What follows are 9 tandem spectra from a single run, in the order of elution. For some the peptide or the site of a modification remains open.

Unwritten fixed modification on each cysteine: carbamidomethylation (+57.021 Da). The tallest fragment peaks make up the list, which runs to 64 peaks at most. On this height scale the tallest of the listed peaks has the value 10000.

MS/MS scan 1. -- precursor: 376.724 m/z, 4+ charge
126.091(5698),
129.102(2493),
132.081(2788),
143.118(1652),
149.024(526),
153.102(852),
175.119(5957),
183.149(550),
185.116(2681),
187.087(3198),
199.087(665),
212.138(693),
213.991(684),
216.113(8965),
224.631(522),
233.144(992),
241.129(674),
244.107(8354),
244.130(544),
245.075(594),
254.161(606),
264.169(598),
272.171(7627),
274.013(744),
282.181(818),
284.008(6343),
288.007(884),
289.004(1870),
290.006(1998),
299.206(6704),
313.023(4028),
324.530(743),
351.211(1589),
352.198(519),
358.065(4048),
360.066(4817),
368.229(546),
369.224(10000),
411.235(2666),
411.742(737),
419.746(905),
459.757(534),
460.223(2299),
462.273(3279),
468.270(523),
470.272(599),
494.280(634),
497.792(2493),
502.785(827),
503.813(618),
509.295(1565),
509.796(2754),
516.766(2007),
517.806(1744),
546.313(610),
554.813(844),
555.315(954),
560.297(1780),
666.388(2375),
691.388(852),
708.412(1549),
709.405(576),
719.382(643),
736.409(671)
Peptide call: (ac)-KKPNATRPVTPPR
Reliability: very high
Formula: C66H114N22O18 | Monoisotopic mass: 1502.8681 Da | Explained intensity: 41% | Measured neutral mass: 1502.867 Da | Residues whose order the peaks leave open: K1-K2, T6-R7
Peak annotations:
a1: 143.118
y1: 175.119
y3++: 185.116
y2-H2O: 254.161
y2: 272.171
b2-NH3: 282.181
b2: 299.206
y3-H2O: 351.211
y3-NH3: 352.198
y3: 369.224
b7-NH3++: 411.235
b7++: 419.746
b8-NH3++: 459.757
y8++: 462.273
b8++: 468.270
y4: 470.272
y9++: 497.792
b9-NH3++: 509.295
b9++: 517.806
y10++: 554.813
y10++ 13C: 555.315
y6: 666.388

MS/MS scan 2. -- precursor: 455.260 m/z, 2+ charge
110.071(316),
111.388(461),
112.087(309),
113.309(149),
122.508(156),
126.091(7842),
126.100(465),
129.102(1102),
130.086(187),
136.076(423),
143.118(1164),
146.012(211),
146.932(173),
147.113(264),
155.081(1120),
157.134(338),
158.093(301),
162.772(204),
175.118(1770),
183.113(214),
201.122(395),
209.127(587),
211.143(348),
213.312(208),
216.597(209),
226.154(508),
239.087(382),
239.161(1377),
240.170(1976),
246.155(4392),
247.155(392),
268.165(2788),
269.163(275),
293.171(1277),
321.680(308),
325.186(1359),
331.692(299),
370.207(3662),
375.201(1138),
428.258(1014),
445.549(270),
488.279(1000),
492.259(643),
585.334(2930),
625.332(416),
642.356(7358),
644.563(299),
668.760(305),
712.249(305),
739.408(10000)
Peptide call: (ac)-KPGPLEAR
Reliability: very high
Formula: C40H68N12O12 | Monoisotopic mass: 908.5080 Da | Explained intensity: 69% | Measured neutral mass: 908.505 Da | Residues whose order the peaks leave open: none
Peak annotations:
immonium R-NH3: 112.087
a1: 143.118
internal PG: 155.081
y1-NH3: 158.093
y1: 175.118
internal PL: 211.143
a2: 240.170
y2: 246.155
b2: 268.165
y5++: 293.171
y6++: 321.680
b3: 325.186
y7++: 370.207
y3: 375.201
y4: 488.279
y5: 585.334
y6-NH3: 625.332
y6: 642.356
y7: 739.408

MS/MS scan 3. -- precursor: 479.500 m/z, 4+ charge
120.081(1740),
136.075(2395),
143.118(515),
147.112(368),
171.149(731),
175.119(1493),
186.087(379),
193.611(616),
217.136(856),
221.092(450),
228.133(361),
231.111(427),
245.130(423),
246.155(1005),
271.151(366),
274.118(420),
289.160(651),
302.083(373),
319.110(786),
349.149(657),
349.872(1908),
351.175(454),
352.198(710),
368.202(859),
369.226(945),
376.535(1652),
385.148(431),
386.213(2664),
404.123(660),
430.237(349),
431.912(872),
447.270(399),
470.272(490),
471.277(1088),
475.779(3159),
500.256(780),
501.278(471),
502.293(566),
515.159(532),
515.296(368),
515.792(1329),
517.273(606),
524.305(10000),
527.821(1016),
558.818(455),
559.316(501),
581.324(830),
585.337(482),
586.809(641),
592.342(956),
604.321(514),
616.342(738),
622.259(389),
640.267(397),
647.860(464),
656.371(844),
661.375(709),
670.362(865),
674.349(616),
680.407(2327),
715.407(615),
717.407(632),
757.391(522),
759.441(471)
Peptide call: YGQFSGLN(deam)PGGRPITPPR
Reliability: moderate
Alternatives: YGQFSGLNPGGRPITPPR picked at isotope +1, very low; YGQ(deam)FSGLNPGGRPITPPR, very low
Measured neutral mass: 1913.971 Da
Peak annotations for the leading candidate:
immonium F: 120.081
immonium Y: 136.075
y1: 175.119
internal GQ: 186.087
b2: 221.092
internal GGR: 271.151
b3: 349.149
y10+++: 349.872
y3-NH3: 352.198
internal PGGR: 368.202
y3: 369.226
y8++: 447.270
y4: 470.272
y9++: 475.779
y10-H2O++: 515.296
y10-NH3++: 515.792
y10++: 524.305
b6-H2O: 622.259
b6: 640.267
y6: 680.407

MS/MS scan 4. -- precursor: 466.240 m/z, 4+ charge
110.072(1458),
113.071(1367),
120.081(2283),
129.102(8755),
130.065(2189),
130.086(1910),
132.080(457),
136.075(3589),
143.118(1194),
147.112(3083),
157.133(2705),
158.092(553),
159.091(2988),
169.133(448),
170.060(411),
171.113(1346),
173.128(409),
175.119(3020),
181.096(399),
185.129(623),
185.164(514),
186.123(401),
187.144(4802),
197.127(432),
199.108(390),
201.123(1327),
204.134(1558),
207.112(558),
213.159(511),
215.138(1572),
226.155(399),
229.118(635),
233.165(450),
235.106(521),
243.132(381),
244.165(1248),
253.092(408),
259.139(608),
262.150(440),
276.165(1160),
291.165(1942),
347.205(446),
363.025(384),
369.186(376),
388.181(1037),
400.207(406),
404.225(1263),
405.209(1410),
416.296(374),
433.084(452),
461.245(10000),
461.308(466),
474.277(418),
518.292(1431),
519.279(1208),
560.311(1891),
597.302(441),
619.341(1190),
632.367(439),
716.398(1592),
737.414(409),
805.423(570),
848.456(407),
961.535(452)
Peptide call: (ac)-GMKPTEGWKWTLNSGK
Reliability: high
Formula: C84H128N22O24S | Monoisotopic mass: 1860.9193 Da | Explained intensity: 30% | Measured neutral mass: 1860.931 Da | Residues whose order the peaks leave open: G1-K9
Peak annotations:
y1-H2O: 129.102
y1-NH3: 130.086
y1: 147.112
immonium W: 159.091
y2-H2O: 186.123
y2: 204.134
y3: 291.165
y4-NH3: 388.181
y4: 405.209
y5: 518.292
y6: 619.341
y7: 805.423

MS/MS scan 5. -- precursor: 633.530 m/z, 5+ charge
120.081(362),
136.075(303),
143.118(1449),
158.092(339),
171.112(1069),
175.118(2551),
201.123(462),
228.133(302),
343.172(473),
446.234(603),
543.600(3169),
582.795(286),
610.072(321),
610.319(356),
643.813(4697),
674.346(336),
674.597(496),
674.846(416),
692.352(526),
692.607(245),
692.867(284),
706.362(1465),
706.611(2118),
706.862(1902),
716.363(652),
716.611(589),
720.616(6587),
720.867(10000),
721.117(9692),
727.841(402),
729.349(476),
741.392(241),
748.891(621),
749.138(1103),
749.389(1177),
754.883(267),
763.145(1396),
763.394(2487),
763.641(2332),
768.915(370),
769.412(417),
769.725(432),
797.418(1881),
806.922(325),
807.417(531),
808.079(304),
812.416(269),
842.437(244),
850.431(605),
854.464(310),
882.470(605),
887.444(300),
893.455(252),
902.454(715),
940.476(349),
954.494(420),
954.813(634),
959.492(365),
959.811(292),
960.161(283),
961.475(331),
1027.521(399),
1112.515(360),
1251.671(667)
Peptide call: LGIGGAQ(deam)ELSLRPLEARDWRQSPGEVGDR
Reliability: very low
Alternatives: LGIGGAQELSLRPLEARDWRQSPGEVGDR picked at isotope +1, very low
Measured neutral mass: 3162.614 Da
Peak annotations for the leading candidate:
a2: 143.118
y1-NH3: 158.092
b2: 171.112
y1: 175.118
y4: 446.234
y14+++: 543.600
y11++: 643.813
y7: 729.349

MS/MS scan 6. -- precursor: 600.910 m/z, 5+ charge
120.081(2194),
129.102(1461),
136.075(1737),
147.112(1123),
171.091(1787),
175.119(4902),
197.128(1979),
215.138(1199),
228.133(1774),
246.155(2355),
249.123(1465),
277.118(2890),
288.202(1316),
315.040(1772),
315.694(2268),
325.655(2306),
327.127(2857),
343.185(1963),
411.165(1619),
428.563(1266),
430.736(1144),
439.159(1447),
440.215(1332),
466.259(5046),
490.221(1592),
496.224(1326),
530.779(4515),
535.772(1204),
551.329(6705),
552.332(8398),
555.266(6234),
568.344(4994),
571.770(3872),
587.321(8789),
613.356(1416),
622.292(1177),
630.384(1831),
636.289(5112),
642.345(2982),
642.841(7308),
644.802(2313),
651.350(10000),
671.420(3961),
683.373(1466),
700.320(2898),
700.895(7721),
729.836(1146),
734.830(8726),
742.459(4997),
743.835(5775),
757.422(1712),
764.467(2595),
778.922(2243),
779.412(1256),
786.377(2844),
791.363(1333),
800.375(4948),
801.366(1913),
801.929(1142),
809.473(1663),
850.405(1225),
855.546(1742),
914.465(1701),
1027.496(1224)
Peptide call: WRPDSRESQEQSLVQLEATEWRLR picked at isotope +1
Reliability: high
Formula: C129H203N41O42 | Monoisotopic mass: 2998.5009 Da | Explained intensity: 50% | Measured neutral mass: 2999.514 Da (M+1 peak) | Residues whose order the peaks leave open: W1-R2, P3-D4, S5-Q9, T19-E20, W21-R22
Peak annotations:
y1: 175.119
internal VQ: 228.133
y2: 288.202
y4++: 315.694
b2: 343.185
y6++: 430.736
y7++: 466.259
b12+++: 496.224
y8++: 530.779
b4: 555.266
b9++: 571.770
y9++: 587.321
y4-NH3: 613.356
y4: 630.384
b10++: 636.289
y10-H2O++: 642.345
y10-NH3++: 642.841
y10++: 651.350
b11++: 700.320
b12-H2O++: 734.830
b12++: 743.835
y12++: 757.422
b13++: 800.375

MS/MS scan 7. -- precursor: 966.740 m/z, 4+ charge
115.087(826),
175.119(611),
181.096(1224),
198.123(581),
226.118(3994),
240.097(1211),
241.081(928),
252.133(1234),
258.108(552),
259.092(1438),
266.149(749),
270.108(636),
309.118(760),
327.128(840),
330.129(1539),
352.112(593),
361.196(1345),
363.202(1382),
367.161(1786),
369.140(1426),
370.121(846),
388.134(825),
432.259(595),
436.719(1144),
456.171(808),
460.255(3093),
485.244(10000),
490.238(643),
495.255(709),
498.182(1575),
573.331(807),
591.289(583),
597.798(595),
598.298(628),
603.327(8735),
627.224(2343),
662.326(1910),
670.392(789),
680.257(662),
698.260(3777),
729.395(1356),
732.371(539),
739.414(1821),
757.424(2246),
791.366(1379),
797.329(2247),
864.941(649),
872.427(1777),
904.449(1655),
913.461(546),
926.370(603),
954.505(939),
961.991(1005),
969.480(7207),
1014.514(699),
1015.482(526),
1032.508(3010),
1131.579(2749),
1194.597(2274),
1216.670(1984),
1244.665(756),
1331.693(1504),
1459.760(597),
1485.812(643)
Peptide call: Q(deam)QEEEAVELQPPPPAPLSPPPPAPTAPQPPGDPLMSR
Reliability: moderate
Alternatives: QQEEEAVELQPPPPAPLSPPPPAPTAPQPPGDPLMSR picked at isotope +1, very low
Measured neutral mass: 3862.931 Da
Peak annotations for the leading candidate:
y1: 175.119
internal QP-CO: 198.123
internal QP: 226.118
b2-H2O: 240.097
b2-NH3: 241.081
internal PPG: 252.133
b2: 258.108
internal EE: 259.092
internal PPA: 266.149
internal PGD: 270.108
internal EEA: 330.129
internal PPPA: 363.202
internal PPGD: 367.161
b3-H2O: 369.140
b3-NH3: 370.121
internal EEE: 388.134
y8++: 436.719
internal PPPPA: 460.255
y9++: 485.244
internal PTAPQ: 495.255
b4-H2O: 498.182
y11++: 597.798
y11++ 13C: 598.298
y5: 603.327
b5-H2O: 627.224
b6-H2O: 698.260
y14++: 732.371
b7-H2O: 797.329
y17++: 864.941
y8: 872.427
y18++: 913.461
b8-H2O: 926.370
y19++: 961.991
y9: 969.480
y11: 1194.597
y27-NH3++: 1331.693

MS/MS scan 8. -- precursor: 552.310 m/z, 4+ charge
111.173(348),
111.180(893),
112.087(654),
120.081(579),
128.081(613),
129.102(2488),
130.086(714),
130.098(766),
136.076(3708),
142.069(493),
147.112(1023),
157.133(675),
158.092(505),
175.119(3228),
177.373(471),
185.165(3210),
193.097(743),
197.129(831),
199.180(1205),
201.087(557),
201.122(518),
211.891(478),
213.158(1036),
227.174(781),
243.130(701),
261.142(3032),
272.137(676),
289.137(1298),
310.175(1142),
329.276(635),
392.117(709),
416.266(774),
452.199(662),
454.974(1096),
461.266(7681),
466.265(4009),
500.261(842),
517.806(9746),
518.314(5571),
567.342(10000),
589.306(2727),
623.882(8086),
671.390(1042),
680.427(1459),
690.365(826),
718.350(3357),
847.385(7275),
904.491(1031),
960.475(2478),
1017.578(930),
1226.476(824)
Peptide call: RYPTAEEILVLGGYLRLSR
Reliability: high
Formula: C100H164N28O28 | Monoisotopic mass: 2205.2270 Da | Explained intensity: 68% | Measured neutral mass: 2205.211 Da | Residues whose order the peaks leave open: R1-A5, G12-S18
Peak annotations:
immonium R-NH3: 112.087
immonium Y: 136.076
y1-NH3: 158.092
y1: 175.119
internal LV-CO: 185.165
internal IL-CO: 199.180
internal AE: 201.087
internal LS: 201.122
internal LV: 213.158
internal IL: 227.174
y8++: 461.266
b4-H2O: 500.261
y9++: 517.806
y10++: 567.342
b5: 589.306
y11++: 623.882
y12++: 680.427
b6: 718.350
b7: 847.385
y8-NH3: 904.491
b8: 960.475
y9-NH3: 1017.578

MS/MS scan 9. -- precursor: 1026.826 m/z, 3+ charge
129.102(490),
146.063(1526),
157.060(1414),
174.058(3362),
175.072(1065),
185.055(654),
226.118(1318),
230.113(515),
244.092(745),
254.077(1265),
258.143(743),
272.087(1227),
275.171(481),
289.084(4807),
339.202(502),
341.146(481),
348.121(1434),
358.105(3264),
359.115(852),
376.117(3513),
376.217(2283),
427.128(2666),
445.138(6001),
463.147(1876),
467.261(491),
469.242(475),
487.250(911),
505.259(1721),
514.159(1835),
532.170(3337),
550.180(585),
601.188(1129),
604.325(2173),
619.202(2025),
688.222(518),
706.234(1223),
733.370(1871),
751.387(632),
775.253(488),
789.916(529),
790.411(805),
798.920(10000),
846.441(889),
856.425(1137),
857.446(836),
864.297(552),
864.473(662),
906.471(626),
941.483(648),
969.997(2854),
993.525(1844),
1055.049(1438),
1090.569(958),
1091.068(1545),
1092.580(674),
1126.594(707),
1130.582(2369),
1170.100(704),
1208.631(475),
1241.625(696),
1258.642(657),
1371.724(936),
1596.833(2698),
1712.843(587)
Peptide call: (carb)-M(ox)DSSSSSSAAGLGAVDPQLQHFIEVETQK
Reliability: high
Formula: C128H204N36O50S | Monoisotopic mass: 3077.4248 Da | Explained intensity: 43% | Measured neutral mass: 3077.456 Da | Residues whose order the peaks leave open: M1-A9, G11-L12, A14-V15, P17-Q18, F22-I23, Q28-K29
Peak annotations:
y1-H2O: 129.102
internal SAA: 230.113
y2-NH3: 258.143
y2: 275.171
internal PQL: 339.202
internal DPQ: 341.146
y3: 376.217
internal PQLQ: 467.261
y4-H2O: 487.250
y4: 505.259
y5: 604.325
y6: 733.370
internal PQLQHF: 751.387
y13-H2O++: 789.916
y13-NH3++: 790.411
y13++: 798.920
y14++: 856.425
y16++: 941.483
y17++: 969.997
y8: 993.525
y19++: 1055.049
y20++: 1090.569
y20++ 13C: 1091.068
y9: 1130.582
y10: 1258.642
y11: 1371.724
y13: 1596.833

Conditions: Species sampled: Homo sapiens. Digestion of the proteins employed trypsin. For these spectra the fragmentation method was HCD.